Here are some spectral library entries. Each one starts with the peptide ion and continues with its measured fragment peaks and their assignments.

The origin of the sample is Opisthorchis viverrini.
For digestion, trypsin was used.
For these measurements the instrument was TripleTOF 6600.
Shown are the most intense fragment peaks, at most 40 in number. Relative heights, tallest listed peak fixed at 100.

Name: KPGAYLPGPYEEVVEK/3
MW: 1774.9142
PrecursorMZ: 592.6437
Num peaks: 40
120.085 5
226.119 5 int PGA
276.156 8 y(2)
355.060 12
375.221 8 y(3)
474.257 7
474.308 7
496.781 8
497.266 9
502.253 9
502.295 6
517.276 16 b(5)
567.293 8
573.802 20
574.291 17
586.650 8 precursor-H2O+++
603.305 6
603.351 11
612.357 6 b(6)-H2O
630.359 100 b(6)
631.337 6
732.380 29 y(6)
774.414 6
784.404 22
784.437 39 b(8)
876.470 5
895.445 36 y(7)
992.446 7
992.486 38
992.497 17 y(8)
992.538 8
1016.558 6 a(10)
1044.560 6 b(10)
1049.475 6
1049.534 16 y(9)
1050.516 12
1079.550 6
1146.546 43
1146.565 20 y(10)
1183.591 29
Match probability: 99%

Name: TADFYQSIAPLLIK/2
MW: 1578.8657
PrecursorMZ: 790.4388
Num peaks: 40
120.079 32 Imm-F
129.107 22
133.090 22
159.090 22
169.094 22
173.092 86 b(2)
181.098 22
263.114 22
275.138 22
288.117 54 b(3)
334.145 32
407.185 43
425.260 22
435.185 30 b(4)
522.252 22
545.750 22
570.234 22
580.223 32
583.409 65 y(5)
653.374 24
654.471 54
717.308 61
737.486 32
759.894 30
767.537 43 y(7)
781.401 22
781.937 32 precursor-NH3++
782.451 22
784.389 30
854.544 100
854.584 97 y(8)
873.479 22
893.398 22
963.601 33
965.593 32 y(9)-NH3
982.641 67 y(9)
1073.547 24
1145.620 35
1145.710 57 y(10)
1146.694 32
Match probability: 99%